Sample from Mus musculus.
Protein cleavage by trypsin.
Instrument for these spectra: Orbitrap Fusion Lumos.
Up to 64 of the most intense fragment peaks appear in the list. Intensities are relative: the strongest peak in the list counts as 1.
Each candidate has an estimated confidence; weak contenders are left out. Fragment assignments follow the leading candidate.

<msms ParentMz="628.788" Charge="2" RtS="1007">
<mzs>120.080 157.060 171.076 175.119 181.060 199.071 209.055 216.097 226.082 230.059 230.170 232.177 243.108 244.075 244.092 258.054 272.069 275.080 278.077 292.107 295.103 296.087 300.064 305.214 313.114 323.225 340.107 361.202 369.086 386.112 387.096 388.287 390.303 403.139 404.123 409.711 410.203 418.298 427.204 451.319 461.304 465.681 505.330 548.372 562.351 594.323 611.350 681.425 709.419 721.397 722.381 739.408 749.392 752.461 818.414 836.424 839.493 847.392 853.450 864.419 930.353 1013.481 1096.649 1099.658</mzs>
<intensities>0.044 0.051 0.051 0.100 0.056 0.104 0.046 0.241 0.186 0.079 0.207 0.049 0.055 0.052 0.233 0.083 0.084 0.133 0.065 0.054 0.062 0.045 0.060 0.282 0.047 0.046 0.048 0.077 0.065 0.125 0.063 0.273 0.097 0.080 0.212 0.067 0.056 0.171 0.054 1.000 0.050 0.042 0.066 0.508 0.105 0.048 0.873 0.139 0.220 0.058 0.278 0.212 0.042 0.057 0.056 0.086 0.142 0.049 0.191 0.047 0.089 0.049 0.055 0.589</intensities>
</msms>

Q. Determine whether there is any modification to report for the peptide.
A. The answer is yes: carbamidomethylation on C3, carbamidomethylation on C6 and a TMTpro tag on K7.

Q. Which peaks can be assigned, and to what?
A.
451.319: y1
611.350: y2
739.408: y3
853.450: y4
1013.481: y5
244.092: b2
404.123: b3
594.323: y2-17
721.397: y3-18
722.381: y3-17
836.424: y4-17
226.082: b2-18
386.112: b3-18
387.096: b3-17
216.097: a2
243.108: int. NQ
275.080: int. C[Carbamidomethyl]N
403.139: int. C[Carbamidomethyl]NQ
305.214: intact tag

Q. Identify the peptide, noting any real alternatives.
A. NEC[Carbamidomethyl]NQC[Carbamidomethyl]K[TMTpro] - 0.98